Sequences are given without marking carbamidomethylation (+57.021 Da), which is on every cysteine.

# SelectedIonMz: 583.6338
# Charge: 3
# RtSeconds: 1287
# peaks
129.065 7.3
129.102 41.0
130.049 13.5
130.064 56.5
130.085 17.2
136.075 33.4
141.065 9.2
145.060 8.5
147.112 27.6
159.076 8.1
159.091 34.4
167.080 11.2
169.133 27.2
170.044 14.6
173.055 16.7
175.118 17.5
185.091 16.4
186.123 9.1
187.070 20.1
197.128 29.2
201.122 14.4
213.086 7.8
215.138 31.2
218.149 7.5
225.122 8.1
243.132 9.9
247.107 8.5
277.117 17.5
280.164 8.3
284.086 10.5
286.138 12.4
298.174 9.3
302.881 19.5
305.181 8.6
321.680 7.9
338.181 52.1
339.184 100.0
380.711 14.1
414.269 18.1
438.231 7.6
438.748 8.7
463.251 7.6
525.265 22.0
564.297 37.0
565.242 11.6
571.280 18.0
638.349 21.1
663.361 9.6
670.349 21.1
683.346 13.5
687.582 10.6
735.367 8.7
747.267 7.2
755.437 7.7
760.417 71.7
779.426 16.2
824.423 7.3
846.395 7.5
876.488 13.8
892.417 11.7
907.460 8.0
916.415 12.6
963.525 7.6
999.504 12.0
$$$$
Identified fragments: 129.102 [y1-18], 130.085 [y1-17], 147.112 [y1], 159.091 [imm(W)], 201.122 [y2-17], 215.138 [a2], 218.149 [y2], 225.122 [b2-18], 243.132 [b2], 280.164 [int(PVT-18)], 298.174 [int(PVT)], 305.181 [y3], 380.711 [y8^2], 463.251 [y5], 525.265 [b5-18], 564.297 [y6], 638.349 [b6-18], 663.361 [y7], 760.417 [y8], 824.423 [b7-18]
Sequence: ELGKDIWM(+15.99)PVTSASAK - 0.99
Monoisotopic mass: 1747.8815 Da
Error: -1.1 ppm
Explained intensity: 35%
Protein: Titin (Ttn, A2ASS6)
Species: Mus musculus
Order not shown by the fragments: E1-L2, G3-M8, S12-A13

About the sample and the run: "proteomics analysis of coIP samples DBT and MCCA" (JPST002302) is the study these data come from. This sample is of Mus musculus origin. Sample details: genotype: wild type; treatment: anti-DBT antibody pull-down. Proteins were subjected to digestion with trypsin. Mass spectrometer Q Exactive, fragmentation HCD.